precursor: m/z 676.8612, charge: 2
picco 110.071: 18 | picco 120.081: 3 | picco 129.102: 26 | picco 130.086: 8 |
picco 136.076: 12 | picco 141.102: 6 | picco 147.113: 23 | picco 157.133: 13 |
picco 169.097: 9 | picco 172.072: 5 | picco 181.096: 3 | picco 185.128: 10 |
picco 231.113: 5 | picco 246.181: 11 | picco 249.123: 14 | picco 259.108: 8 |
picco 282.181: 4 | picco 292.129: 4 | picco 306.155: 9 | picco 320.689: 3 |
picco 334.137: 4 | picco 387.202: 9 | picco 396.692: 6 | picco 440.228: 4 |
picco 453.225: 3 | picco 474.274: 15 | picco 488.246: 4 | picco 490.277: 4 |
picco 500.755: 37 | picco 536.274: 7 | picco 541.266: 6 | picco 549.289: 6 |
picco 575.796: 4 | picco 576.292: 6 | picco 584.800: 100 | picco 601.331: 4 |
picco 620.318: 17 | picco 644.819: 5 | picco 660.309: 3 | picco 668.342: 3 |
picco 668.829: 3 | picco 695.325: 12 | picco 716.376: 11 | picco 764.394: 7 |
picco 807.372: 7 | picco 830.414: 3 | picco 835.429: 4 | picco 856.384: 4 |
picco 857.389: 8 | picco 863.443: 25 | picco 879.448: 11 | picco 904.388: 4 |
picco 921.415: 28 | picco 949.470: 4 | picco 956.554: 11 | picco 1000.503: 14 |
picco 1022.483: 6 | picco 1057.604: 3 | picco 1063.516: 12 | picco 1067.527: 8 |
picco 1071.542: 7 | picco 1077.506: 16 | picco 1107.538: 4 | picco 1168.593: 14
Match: LAPAHFNQPMVK, 99%
Formula: C62H97N17O15S | Bond coverage: 9 of 11 | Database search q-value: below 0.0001 | Precursor neutral mass: 1351.708 Da | Order not fixed by the main ion series: N7-Q8, P9-M10
Fragment ions:
- y1, 147.113
- y2, 246.181
- y4, 474.274
- y6, 716.376
- y7, 863.443
- y8, 1000.503
- y8^2+, 500.755
- y9, 1071.542
- y9^2+, 536.274
- y10, 1168.593
- y10^2+, 584.800
- y11^2+, 620.318
- b2, 185.128
- b3, 282.181
- b5, 490.277
- b8, 879.448
- b8^2+, 440.228
- b10, 1107.538
- y1-18, 129.102
- y1-17, 130.086
- y10-17^2+, 576.292
- a2, 157.133
- p-17^2+, 668.342
- AP-28 internal, 141.102
- AP internal, 169.097
- PAH internal, 306.155
- PAHF internal, 453.225
- PAHFNQ internal, 695.325
- Imm-H, 110.071
- Imm-F, 120.081
Likely co-fragmented peptide: YQNNAYLSPER, 2+, precursor 677.82. Ions: b2 292.129, y4 488.246, y5 601.331, y6 764.394, y7 835.429, y8 949.470, y9 1063.516

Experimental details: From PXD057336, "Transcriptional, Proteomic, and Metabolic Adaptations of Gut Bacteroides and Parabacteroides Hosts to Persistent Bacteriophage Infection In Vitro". For digestion, trypsin was used. The mass spectrometer used was Orbitrap Exploris 480, with HCD as the fragmentation method.